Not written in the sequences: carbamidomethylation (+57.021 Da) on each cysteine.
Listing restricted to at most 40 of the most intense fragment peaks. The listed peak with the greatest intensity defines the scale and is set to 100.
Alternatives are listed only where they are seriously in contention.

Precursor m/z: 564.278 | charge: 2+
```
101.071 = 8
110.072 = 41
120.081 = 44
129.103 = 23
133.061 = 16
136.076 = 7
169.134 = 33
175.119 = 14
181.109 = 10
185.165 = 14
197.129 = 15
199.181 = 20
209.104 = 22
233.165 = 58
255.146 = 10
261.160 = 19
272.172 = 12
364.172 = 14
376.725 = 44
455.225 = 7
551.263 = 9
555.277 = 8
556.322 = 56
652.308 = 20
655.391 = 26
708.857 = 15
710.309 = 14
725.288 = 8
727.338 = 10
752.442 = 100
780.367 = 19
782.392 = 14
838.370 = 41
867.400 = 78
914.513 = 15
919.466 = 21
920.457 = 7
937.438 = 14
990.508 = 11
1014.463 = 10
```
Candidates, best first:
1) LFSGATMASSR - 0.99
Chemical formula: C47H78N14O16S
Calculated monoisotopic mass: 1126.5441 Da
Intensity explained: 30%
Observed mass: 1126.541 Da
Residues the ladder does not order: G4-A5, M7-S10
Assignments: 867.400 is y9; 233.165 is a2; 120.081 is F immonium; 652.308 is y6; 261.160 is b2; 780.367 is y8; 175.119 is y1; 1014.463 is y10; 551.263 is y5; 555.277 is p-H2O++
Another precursor seems to contribute: IQEHSDQVPVGNIPR (3+), giving 272.172 is y2; 556.322 is y5; 655.391 is y6; 710.309 is b6; 752.442 is y7; 838.370 is b7; 937.438 is b8

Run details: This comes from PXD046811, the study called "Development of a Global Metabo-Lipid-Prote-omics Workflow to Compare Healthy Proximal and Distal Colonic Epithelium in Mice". Material from Mus musculus was analysed. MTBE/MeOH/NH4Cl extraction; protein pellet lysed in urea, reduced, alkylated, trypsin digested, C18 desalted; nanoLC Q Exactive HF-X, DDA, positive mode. The sample: genotype: wild type; health: healthy. The enzyme used for digestion was trypsin. Which instrument and fragmentation? Q Exactive HF-X and HCD.